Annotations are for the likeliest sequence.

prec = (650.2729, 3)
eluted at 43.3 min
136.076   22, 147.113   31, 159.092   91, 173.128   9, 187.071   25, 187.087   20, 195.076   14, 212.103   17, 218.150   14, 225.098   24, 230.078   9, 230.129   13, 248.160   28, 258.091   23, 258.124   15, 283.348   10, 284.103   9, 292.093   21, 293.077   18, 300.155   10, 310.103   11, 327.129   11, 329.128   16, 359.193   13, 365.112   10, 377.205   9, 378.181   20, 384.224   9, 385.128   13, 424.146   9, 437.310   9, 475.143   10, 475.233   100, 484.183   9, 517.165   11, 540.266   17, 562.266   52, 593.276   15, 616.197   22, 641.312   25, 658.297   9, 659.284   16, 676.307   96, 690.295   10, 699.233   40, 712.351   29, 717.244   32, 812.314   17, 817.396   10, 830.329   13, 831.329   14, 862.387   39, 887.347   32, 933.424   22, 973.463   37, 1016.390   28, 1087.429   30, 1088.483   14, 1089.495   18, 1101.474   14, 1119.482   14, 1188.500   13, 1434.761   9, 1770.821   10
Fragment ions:
  147.113 y1
  218.150 y2
  378.181 y3
  475.233 y4
  562.266 y5
  676.307 y6
  862.387 y7
  933.424 y8
  1119.482 y10
  225.098 b2
  385.128 b3
  616.197 b5
  717.244 b6
  830.329 b7
  887.347 b8
  1016.390 b9
  1087.429 b10
  658.297 y6-H2O
  659.284 y6-NH3
  1101.474 y10-H2O
  699.233 b6-H2O
  812.314 b7-H2O
  187.071 GE internal
  230.129 AW-CO internal
  258.091 PC(+57.02) internal
  258.124 AW internal
  300.155 LGE internal
  329.128 PC(+57.02)A internal
  159.092 immonium W
Proposed peptide: SHC(+57.02)C(+57.02)ATLGEAWNSPC(+57.02)AK
Conf.: 99%
PTMs: carbamidomethylation on C3, carbamidomethylation on C4 and carbamidomethylation on C15
Calculated mass: 1947.8026 Da
Bond coverage: 14 of 16
Protein match: Fibrillin-1 (fbn1, A0A8P4KN02)
Position in protein: 911-927
Taxon: Dicentrarchus labrax
Order not fixed by the main ion series: S1-H2, C4-A5

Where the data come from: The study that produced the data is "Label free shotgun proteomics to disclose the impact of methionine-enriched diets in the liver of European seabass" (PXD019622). Sample organism: Dicentrarchus labrax. Recorded for this sample: material: liver; time: 85 days of feeding. Proteins were proteolysed with trypsin. The spectra were recorded on Q Exactive.